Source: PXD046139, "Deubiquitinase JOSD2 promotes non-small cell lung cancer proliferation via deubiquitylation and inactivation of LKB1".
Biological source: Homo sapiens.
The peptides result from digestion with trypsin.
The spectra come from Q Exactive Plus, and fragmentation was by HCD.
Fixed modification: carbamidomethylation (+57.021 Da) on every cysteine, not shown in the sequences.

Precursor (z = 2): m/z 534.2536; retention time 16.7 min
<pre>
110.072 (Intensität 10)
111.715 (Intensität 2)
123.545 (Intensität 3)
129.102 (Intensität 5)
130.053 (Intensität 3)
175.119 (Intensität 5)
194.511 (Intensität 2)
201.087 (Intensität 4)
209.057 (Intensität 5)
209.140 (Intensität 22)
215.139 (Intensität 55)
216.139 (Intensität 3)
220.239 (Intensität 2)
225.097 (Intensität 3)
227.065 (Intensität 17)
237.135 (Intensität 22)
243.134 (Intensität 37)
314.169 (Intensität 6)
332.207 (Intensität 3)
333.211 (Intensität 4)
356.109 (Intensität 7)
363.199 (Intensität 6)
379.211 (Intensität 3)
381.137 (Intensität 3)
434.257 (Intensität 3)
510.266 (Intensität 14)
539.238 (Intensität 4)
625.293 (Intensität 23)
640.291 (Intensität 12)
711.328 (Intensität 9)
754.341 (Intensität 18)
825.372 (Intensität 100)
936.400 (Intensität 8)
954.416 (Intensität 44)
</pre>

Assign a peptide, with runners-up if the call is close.
IEAEDFTSR (firm)

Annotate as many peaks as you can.
175.119: y1
201.087: internal EA
215.139: a2
243.134: b2
314.169: b3
363.199: y3
510.266: y4
625.293: y5
754.341: y6
825.372: y7
936.400: y8-H2O
954.416: y8

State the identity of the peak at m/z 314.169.
You are looking at b3 at m/z 314.169, which corresponds to the first 3 residues (IEA), charge 1+.

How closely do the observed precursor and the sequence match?
Calc. m/z 534.2538, error -0.4 ppm.